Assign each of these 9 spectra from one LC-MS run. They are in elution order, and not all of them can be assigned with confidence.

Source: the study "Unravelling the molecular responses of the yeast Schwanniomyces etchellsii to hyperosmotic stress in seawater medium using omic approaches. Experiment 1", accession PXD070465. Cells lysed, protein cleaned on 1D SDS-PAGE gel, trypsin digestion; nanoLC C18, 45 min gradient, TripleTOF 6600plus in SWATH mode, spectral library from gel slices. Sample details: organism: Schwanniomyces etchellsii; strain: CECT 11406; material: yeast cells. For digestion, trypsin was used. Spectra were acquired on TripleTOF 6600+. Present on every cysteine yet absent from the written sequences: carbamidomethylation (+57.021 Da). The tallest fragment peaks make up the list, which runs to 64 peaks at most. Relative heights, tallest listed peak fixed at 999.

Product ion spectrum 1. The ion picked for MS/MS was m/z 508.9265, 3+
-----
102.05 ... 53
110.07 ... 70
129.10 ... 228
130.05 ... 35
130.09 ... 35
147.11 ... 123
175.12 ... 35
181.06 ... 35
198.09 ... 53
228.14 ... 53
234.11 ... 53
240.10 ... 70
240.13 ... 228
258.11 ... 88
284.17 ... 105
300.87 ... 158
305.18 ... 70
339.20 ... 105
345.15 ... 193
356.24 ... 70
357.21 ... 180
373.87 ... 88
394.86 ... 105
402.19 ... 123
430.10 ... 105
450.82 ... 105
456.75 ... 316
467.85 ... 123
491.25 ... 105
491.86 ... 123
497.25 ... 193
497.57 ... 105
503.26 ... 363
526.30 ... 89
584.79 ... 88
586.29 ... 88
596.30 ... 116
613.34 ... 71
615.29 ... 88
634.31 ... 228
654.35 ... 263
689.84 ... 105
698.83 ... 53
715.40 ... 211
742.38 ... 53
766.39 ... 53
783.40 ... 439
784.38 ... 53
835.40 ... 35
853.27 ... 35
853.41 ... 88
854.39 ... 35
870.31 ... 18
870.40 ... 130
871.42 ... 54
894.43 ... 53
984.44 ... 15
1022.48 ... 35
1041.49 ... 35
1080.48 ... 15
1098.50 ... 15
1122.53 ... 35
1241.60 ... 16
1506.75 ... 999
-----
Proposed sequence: EKVQEQEQEIHK
ID confidence: secure
Next best: none found
Explained peaks: 110.07 [immonium H] | 130.09 [y1-NH3] | 147.11 [y1] | 240.13 [b2-H2O] | 284.17 [y2] | 339.20 [b3-H2O] | 357.21 [b3] | 503.26 [prec-NH3 3+] | 526.30 [y4] | 584.79 [y9 2+] | 596.30 [b5-H2O] | 634.31 [y10 2+] | 654.35 [y5] | 689.84 [b11 2+] | 742.38 [b6] | 766.39 [y6-NH3] | 783.40 [y6] | 853.41 [b7-H2O] | 854.39 [b7-NH3] | 871.42 [b7] | 894.43 [y7-NH3] | 1022.48 [y8-H2O] | 1241.60 [b10]

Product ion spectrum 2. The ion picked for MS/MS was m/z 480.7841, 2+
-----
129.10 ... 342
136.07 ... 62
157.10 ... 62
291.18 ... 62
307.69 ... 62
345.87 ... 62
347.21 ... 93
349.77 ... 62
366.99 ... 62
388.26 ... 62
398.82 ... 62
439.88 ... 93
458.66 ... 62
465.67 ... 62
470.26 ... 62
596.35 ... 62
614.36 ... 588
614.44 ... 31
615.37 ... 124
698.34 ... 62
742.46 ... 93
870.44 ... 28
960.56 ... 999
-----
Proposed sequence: FAKPIAASR
ID confidence: probable
Next best: none found
Explained peaks: 307.69 [y6 2+] | 347.21 [b3] | 596.35 [y6-H2O] | 614.36 [y6] | 742.46 [y7] | 960.56 [prec]

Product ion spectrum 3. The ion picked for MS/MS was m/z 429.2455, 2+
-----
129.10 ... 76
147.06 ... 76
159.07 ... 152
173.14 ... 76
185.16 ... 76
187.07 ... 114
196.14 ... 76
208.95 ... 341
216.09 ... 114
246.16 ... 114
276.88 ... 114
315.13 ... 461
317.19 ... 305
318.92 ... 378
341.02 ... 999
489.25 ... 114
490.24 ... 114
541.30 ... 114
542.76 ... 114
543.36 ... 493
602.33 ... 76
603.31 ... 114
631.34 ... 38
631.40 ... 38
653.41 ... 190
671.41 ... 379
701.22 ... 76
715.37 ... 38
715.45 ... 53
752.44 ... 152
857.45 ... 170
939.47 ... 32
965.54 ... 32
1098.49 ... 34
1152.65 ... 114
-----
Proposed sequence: DAQILAAR
ID confidence: probable
Next best: none found
Explained peaks: 187.07 [b2] | 246.16 [y2] | 315.13 [b3] | 317.19 [y3] | 541.30 [b5] | 543.36 [y5] | 671.41 [y6]

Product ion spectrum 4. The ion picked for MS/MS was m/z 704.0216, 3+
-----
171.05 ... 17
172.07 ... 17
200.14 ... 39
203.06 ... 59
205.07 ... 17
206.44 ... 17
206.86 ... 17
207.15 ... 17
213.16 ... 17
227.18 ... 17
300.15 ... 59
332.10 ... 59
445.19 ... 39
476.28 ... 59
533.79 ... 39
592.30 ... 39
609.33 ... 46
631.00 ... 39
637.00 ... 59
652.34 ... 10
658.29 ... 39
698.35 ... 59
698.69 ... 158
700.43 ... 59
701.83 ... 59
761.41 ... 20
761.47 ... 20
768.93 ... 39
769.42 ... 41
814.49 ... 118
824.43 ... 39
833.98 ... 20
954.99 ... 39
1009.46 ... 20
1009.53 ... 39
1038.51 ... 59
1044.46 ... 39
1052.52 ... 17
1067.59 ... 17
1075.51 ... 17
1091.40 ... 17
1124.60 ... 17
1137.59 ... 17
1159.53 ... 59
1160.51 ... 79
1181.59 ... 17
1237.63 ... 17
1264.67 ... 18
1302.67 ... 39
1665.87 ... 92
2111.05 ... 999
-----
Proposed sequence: SDELENKLDDHNKNALVR
ID confidence: probable
Next best: none found
Explained peaks: 203.06 [b2] | 332.10 [b3] | 445.19 [b4] | 476.28 [y8 2+] | 533.79 [y9 2+] | 698.35 [prec-NH3 3+] | 700.43 [y6] | 814.49 [y7] | 824.43 [y14-H2O 2+] | 1044.46 [b9] | 1159.53 [b10] | 1181.59 [y10] | 1665.87 [y14]

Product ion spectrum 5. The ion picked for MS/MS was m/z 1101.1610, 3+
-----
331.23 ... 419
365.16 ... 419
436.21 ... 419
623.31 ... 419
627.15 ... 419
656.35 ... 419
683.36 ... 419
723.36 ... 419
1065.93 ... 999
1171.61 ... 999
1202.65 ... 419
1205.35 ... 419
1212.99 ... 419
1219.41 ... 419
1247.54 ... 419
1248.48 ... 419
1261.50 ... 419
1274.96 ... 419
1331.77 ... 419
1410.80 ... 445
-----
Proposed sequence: KVENQTDLTAAPPSTAGDDEEDEMSSHDALK
ID confidence: uncertain
Next best: none found
Explained peaks: 331.23 [y3] | 683.36 [b13 2+] | 1065.93 [y20 2+] | 1171.61 [b11]

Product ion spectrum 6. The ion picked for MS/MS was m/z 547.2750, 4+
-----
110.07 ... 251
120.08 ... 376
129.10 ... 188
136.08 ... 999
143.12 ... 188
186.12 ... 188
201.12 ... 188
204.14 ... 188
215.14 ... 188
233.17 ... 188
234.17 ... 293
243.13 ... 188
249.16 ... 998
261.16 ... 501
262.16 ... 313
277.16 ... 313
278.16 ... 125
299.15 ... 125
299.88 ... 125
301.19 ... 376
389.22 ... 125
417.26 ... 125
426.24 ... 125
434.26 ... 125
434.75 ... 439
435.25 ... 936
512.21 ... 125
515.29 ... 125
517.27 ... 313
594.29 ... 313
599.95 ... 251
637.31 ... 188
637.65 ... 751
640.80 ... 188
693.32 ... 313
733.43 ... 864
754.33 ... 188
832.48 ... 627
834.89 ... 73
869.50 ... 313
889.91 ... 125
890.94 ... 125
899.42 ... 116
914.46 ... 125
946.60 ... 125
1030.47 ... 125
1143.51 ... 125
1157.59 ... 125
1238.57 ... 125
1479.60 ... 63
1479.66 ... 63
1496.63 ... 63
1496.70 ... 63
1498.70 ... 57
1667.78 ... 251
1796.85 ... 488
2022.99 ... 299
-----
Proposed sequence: YLIEGSTHEELFHLSEPGK
ID confidence: secure
Next best: none found
Explained peaks: 110.07 [immonium H] | 136.08 [immonium Y] | 204.14 [y2] | 249.16 [a2] | 277.16 [b2] | 301.19 [y3] | 517.27 [y5] | 637.31 [y17 3+] | 889.91 [y16-H2O 2+] | 914.46 [y8] | 1030.47 [b9] | 1667.78 [y15] | 1796.85 [y16] | 2022.99 [y18]

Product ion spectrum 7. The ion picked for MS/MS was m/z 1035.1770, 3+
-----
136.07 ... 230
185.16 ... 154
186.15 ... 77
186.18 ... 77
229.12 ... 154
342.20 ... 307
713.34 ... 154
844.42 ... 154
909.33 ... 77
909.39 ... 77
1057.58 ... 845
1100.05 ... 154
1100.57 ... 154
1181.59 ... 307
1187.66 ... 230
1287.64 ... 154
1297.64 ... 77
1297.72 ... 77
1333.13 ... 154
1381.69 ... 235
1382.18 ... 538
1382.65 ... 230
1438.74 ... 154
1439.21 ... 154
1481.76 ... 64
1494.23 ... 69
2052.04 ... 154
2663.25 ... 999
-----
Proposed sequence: VELVGDEYFSYLVECKDPQACTIVLR
ID confidence: probable
Next best: none found
Explained peaks: 136.07 [immonium Y] | 342.20 [b3] | 1057.58 [y9] | 1100.05 [y18 2+] | 1181.59 [y19 2+] | 1494.23 [y25-NH3 2+] | 2052.04 [y17] | 2663.25 [y22]

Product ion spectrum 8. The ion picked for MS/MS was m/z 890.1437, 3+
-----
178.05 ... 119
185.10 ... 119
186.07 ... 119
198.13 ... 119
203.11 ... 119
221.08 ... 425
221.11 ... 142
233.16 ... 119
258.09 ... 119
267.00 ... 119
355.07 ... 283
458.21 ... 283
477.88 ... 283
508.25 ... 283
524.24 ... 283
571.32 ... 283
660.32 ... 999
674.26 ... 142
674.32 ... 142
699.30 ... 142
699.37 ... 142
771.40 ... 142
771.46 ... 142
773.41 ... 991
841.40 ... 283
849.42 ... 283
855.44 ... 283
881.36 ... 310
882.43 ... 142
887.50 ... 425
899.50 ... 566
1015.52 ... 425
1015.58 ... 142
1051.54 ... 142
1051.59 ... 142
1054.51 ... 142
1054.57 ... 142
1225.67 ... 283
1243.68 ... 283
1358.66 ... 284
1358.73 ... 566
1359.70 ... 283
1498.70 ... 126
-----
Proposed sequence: ATGNKVQTVIGQLDDLELIEEQVR
ID confidence: probable
Next best: none found
Explained peaks: 571.32 [b6] | 660.32 [y5] | 699.37 [b7] | 773.41 [y6] | 899.50 [b9] | 1015.52 [y8] | 1051.59 [b11-H2O] | 1358.66 [y11]

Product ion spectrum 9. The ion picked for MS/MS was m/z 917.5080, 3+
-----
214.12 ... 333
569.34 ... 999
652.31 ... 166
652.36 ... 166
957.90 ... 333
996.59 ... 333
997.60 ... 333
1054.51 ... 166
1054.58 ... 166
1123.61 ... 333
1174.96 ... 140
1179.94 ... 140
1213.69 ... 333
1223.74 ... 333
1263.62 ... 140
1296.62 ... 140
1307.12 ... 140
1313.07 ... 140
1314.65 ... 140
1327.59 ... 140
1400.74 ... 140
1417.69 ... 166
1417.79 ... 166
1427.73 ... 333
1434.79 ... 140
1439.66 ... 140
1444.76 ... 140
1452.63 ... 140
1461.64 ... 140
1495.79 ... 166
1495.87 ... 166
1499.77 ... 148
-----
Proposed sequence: SQPGADQKEIPYITILNSLLPPSIR
ID confidence: uncertain
Next best: none found
Explained peaks: 569.34 [y5] | 996.59 [y9] | 1054.51 [b10] | 1296.62 [b12-H2O] | 1314.65 [b12] | 1427.73 [b13]